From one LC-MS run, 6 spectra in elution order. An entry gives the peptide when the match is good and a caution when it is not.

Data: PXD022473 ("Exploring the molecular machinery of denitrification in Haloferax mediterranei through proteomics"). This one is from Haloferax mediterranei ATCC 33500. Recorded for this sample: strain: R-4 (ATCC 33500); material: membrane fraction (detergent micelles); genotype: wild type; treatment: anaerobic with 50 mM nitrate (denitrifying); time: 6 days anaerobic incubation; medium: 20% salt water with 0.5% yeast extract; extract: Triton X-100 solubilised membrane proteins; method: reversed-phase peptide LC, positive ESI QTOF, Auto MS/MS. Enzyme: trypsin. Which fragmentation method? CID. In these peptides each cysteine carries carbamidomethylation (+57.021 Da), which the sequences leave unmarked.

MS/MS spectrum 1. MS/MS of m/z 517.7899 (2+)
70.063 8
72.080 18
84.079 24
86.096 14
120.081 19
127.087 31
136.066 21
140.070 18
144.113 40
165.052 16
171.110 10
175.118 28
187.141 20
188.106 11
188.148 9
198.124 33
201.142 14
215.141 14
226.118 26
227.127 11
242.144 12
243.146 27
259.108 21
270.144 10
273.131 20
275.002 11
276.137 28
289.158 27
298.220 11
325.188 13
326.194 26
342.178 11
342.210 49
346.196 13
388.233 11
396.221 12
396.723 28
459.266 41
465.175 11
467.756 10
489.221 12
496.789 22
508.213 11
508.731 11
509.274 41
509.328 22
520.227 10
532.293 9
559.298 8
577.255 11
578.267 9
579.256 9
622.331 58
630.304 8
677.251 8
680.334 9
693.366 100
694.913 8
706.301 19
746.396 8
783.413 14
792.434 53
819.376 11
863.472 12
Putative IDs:
1. K(+43.01)AVAYAVNR | 75%
2. (+43.01)-KAVAYAVNR | 15%
The peaks do not settle the modification site.
From protein: ABC transporter substrate-binding protein (dppA, I3R0P6) | Position in protein: 363-371 | Organism: Haloferax mediterranei
Fragment ions (top candidate): 72.080 = imm. V; 144.113 = a1; 175.118 = y1; 198.124 = b4-H2O++; 226.118 = b2-NH3; 243.146 = b2; 289.158 = y2; 325.188 = b3-NH3; 342.210 = b3; 388.233 = y3; 396.221 = b4-NH3; 396.723 = y7++; 459.266 = y4; 509.274 = precursor-NH3++; 622.331 = y5; 693.366 = y6; 792.434 = y7; 863.472 = y8

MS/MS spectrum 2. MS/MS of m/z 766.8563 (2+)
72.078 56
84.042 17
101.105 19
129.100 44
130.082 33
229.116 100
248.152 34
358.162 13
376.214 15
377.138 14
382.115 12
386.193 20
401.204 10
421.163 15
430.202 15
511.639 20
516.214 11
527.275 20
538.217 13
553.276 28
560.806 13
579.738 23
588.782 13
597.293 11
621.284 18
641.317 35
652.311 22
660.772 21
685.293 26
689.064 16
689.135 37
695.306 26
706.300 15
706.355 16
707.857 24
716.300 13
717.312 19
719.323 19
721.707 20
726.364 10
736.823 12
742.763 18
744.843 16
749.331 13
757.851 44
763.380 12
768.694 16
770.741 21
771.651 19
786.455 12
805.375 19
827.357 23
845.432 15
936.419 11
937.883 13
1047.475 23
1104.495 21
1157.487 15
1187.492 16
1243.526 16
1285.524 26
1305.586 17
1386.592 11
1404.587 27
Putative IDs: unknown

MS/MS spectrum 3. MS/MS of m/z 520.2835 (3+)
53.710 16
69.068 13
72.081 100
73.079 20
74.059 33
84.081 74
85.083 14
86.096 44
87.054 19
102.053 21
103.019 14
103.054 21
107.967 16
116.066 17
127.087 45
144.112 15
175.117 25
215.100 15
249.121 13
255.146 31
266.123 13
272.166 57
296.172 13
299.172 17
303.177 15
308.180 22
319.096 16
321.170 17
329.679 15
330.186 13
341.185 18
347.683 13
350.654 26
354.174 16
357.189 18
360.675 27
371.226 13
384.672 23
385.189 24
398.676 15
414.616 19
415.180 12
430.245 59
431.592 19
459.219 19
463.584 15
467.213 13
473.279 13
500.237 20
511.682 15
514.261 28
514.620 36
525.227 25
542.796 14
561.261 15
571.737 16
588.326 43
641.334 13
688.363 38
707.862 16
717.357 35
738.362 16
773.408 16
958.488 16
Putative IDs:
1. KPDVFTVNGK(+43.01)SAPR | 30%
2. K(+43.01)PDVFTVNGKSAPR | 5%
3. anything else | 65%
The peaks do not settle the modification site.
Fragment ions (top candidate): 72.081 = imm. V; 74.059 = imm. T; 84.081 = imm. K-NH3; 85.083 = imm. K-NH3 iso1; 87.054 = imm. N; 175.117 = y1; 255.146 = y2-NH3; 272.166 = y2; 321.170 = y6-NH3++; 329.679 = y6++; 341.185 = b3; 430.245 = y4; 459.219 = internal PDVF; 641.334 = y6-NH3; 688.363 = b6; 958.488 = b9

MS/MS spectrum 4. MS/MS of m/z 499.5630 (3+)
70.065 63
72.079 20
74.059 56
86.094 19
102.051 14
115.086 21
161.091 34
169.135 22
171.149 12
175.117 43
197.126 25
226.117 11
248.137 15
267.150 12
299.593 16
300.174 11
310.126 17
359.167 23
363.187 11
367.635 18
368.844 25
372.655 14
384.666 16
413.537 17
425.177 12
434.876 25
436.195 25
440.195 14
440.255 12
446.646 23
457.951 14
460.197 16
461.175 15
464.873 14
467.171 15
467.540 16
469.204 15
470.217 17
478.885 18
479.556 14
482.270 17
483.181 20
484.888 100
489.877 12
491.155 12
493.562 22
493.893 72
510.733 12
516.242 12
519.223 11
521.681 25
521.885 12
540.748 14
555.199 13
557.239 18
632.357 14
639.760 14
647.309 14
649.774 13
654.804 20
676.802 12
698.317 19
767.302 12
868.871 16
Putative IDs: unknown

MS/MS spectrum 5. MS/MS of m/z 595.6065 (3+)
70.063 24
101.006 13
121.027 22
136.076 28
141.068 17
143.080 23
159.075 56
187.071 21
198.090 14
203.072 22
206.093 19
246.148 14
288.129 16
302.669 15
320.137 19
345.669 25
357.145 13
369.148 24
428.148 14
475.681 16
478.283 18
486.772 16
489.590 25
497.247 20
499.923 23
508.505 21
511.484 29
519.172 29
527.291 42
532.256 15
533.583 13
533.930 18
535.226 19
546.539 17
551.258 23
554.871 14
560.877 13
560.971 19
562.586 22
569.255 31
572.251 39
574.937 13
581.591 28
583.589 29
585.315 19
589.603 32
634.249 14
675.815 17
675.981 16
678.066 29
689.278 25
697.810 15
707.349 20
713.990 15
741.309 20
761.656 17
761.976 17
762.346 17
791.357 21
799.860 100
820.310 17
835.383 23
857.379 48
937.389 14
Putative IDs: unassigned

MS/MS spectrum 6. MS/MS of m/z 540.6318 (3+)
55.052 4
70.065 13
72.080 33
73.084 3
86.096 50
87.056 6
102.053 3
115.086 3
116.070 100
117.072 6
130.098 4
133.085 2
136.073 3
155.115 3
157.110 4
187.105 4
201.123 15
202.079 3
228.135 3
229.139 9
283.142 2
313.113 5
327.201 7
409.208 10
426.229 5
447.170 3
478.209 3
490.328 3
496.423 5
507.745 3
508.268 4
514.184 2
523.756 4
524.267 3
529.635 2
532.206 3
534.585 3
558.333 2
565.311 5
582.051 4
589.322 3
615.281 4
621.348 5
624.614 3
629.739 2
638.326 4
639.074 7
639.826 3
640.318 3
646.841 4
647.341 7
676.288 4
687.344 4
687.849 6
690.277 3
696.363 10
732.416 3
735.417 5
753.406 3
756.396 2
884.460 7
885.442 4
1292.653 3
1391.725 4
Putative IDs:
1. DLNSQGLRPPVDVLP | 50%
2. anything else | 50%
Fragment ions: 70.065 = imm. P; 72.080 = imm. V; 73.084 = imm. V iso1; 86.096 = imm. L/I; 87.056 = imm. N; 116.070 = y1; 117.072 = y1 iso1; 201.123 = a2; 228.135 = internal LN; 409.208 = internal PPVD; 589.322 = b11++; 615.281 = b6; 638.326 = b12-NH3++; 646.841 = b12++; 647.341 = b12++ iso1; 687.849 = b13-NH3++; 696.363 = b13++; 884.460 = b8; 1292.653 = b12; 1391.725 = b13